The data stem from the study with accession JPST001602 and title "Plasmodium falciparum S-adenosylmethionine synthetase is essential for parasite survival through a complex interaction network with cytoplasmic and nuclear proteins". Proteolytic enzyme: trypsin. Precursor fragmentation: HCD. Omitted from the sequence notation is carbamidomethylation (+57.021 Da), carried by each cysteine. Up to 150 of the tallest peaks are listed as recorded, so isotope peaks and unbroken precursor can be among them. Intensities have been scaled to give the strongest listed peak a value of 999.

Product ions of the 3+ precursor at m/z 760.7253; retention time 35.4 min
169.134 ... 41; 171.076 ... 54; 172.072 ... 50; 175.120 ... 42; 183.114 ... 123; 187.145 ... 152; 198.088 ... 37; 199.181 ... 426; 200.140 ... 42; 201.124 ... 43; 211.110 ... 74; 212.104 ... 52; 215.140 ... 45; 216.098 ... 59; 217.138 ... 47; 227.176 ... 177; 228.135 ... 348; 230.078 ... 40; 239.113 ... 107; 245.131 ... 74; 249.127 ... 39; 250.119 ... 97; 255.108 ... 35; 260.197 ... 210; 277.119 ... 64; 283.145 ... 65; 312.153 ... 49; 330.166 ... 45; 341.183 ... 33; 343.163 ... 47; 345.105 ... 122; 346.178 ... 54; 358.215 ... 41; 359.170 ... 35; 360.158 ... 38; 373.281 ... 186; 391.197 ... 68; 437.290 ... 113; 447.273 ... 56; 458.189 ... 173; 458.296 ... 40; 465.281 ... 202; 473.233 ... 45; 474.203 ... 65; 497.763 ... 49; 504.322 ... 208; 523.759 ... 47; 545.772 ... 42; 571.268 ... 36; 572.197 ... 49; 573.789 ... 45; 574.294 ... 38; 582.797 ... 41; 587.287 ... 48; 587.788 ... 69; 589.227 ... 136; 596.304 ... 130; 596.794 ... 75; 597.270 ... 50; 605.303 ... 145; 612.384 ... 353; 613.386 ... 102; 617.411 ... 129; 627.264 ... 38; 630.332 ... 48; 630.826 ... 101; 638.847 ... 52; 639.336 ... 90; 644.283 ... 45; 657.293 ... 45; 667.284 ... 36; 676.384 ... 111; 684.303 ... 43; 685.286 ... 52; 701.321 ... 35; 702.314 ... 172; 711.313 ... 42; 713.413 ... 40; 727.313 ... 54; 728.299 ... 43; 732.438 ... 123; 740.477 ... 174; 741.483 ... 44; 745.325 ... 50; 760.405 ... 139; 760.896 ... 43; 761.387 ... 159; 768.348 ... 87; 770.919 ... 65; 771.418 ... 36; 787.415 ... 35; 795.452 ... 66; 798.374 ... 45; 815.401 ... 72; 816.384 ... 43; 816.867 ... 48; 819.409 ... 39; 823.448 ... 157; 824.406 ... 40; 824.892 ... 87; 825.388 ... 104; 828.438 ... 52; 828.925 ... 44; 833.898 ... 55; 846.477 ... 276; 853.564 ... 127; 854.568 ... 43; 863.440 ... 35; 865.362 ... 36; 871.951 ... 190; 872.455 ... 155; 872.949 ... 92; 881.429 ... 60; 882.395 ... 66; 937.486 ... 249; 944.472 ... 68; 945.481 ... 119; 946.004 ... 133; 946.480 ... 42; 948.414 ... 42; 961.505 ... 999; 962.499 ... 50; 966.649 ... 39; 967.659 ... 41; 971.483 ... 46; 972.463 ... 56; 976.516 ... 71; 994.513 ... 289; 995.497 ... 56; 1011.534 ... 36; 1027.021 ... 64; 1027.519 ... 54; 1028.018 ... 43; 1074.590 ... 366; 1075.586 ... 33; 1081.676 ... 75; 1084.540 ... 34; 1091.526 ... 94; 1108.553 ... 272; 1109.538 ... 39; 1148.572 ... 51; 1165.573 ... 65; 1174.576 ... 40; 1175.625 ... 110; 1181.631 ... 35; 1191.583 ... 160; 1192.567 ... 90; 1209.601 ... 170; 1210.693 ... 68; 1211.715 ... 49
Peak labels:
175.12	y1 +R
612.38	y5
740.48	y6 +K
853.56	y7 +I
966.65	y8 +I
1081.68	y9 +D
713.41	y12^2 +NTE
770.92	y13^2 +D
828.44	y14^2 +D
871.95	y15^2 +S
945.48	y16^2 +F
1027.02	y17^2 +Y
228.14	b2 +IN
391.20	b3 +Y
863.44	y15-17^2
211.11	b2-17
200.14	a2
613.39	y5 13C
741.48	y6 13C
771.42	y13^2 13C
854.57	y7 13C
872.46	y15^2 13C
872.95	y15^2 13C2
967.66	y8 13C
1027.52	y17^2 13C
1028.02	y17^2 13C2
Top hit: INYFSDDNTEDIIKPLNLR (confident, 99%)
Molecular formula: C101H158N26O34
Calculated monoisotopic mass: 2279.1434 Da
Explained intensity: 18%
Bond coverage: 12 of 18
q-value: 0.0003
Neutral mass: 2279.154 Da
Order not fixed by the main ion series: I1-N2, N8-E10, P15-L18